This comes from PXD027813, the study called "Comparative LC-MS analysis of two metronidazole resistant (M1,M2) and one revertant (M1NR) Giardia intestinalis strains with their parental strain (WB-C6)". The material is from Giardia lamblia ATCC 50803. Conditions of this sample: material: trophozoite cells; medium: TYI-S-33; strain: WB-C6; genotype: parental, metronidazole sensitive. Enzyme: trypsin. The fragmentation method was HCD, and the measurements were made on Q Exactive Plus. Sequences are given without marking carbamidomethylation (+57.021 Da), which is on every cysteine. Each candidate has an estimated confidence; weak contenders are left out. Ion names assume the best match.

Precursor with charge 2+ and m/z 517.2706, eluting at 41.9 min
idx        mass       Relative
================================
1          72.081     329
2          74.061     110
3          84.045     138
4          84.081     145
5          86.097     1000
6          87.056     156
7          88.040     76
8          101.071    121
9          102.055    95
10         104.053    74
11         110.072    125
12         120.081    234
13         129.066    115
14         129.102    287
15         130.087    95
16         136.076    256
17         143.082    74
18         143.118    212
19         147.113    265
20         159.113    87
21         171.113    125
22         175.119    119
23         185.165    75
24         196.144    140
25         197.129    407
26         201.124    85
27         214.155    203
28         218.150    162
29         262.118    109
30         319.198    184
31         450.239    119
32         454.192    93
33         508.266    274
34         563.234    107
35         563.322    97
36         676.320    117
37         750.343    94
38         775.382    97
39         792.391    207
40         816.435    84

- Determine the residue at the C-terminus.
  The residue is lysine (K).

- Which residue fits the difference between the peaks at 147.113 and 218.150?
  A difference of 71.037 is observed; it matches alanine (A), residue mass 71.037.

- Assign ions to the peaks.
  y1: 147.11
y2: 218.15
y3: 319.20
y4: 450.24
y5: 563.32
y7: 792.39
y1-H2O: 129.10
y1-NH3: 130.09
y2-NH3: 201.12
b4-NH3: 454.19
a1: 101.07
a2: 214.16
p-H2O++: 508.27
Imm-T: 74.06
Imm-Q-NH3: 84.05
Imm-K-NH3: 84.08
Imm-L/I: 86.10
Imm-N: 87.06
Imm-D: 88.04
Imm-M: 104.05

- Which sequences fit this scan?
  QINDLMTAK
ID confidence: very strong

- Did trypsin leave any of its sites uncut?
  Count: 0.